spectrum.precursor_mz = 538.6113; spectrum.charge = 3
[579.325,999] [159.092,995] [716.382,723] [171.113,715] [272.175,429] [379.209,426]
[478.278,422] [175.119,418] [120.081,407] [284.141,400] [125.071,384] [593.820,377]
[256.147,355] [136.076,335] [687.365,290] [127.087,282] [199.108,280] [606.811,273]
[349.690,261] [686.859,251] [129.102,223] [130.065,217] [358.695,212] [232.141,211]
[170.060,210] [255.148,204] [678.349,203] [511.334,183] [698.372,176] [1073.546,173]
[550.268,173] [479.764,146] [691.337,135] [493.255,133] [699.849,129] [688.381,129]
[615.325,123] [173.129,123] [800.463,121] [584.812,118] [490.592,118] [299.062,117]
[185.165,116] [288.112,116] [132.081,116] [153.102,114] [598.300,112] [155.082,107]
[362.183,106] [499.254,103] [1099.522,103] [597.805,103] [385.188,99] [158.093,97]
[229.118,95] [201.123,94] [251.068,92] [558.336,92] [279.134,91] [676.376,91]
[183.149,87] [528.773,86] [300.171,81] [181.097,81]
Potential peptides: no reliable match
Neutral mass: 1612.812 Da

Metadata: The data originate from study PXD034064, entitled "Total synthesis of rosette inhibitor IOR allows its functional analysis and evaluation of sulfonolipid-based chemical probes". The peptides come from proteins digested with trypsin.